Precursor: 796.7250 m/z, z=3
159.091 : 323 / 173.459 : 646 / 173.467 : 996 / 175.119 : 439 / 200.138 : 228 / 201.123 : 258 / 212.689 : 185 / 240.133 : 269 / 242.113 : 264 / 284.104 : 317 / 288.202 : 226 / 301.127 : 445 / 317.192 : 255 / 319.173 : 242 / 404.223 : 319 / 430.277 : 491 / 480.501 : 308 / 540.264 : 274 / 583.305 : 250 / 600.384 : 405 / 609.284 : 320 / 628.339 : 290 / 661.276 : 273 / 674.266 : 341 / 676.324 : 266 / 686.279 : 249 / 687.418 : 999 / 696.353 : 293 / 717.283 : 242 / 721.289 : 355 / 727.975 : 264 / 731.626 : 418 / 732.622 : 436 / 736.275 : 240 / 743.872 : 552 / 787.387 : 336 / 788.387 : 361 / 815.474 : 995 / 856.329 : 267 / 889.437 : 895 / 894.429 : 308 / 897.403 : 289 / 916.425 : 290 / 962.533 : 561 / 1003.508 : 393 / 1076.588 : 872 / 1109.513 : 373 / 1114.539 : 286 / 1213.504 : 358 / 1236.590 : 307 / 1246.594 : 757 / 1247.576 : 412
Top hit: WNPAASPSDTGEVNFQSGIIAAR - 99%
PTMs: none
Elemental formula: C104H158N30O35
Theoretical neutral mass: 2387.1506 Da
Mass error: +1.1 ppm
Bond coverage: 11 of 22
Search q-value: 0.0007
Precursor neutral mass: 2387.153 Da
Explained peaks:
159.091 : 323 "W immonium" / 173.459 : 646 "n/a" / 173.467 : 996 "n/a" / 175.119 : 439 "y1" / 200.138 : 228 "n/a" / 201.123 : 258 "n/a" / 212.689 : 185 "n/a" / 240.133 : 269 "int PAA" / 242.113 : 264 "n/a" / 284.104 : 317 "b2-NH3" / 288.202 : 226 "n/a" / 301.127 : 445 "b2" / 317.192 : 255 "y3" / 319.173 : 242 "n/a" / 404.223 : 319 "n/a" / 430.277 : 491 "y4" / 480.501 : 308 "n/a" / 540.264 : 274 "b5" / 583.305 : 250 "n/a" / 600.384 : 405 "y6" / 609.284 : 320 "b6-H2O" / 628.339 : 290 "n/a" / 661.276 : 273 "n/a" / 674.266 : 341 "n/a" / 676.324 : 266 "n/a" / 686.279 : 249 "n/a" / 687.418 : 999 "y7" / 696.353 : 293 "n/a" / 717.283 : 242 "n/a" / 721.289 : 355 "n/a" / 727.975 : 264 "n/a" / 731.626 : 418 "n/a" / 732.622 : 436 "n/a" / 736.275 : 240 "n/a" / 743.872 : 552 "n/a" / 787.387 : 336 "n/a" / 788.387 : 361 "n/a" / 815.474 : 995 "y8" / 856.329 : 267 "n/a" / 889.437 : 895 "n/a" / 894.429 : 308 "n/a" / 897.403 : 289 "n/a" / 916.425 : 290 "n/a" / 962.533 : 561 "y9" / 1003.508 : 393 "n/a" / 1076.588 : 872 "y10" / 1109.513 : 373 "n/a" / 1114.539 : 286 "n/a" / 1213.504 : 358 "b12" / 1236.590 : 307 "n/a" / 1246.594 : 757 "n/a" / 1247.576 : 412 "n/a"

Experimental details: organism=Sus scrofa. Conditions of this sample: material: vocal fold; treatment: decellularized. Protease: trypsin. Instrument used: Orbitrap Fusion.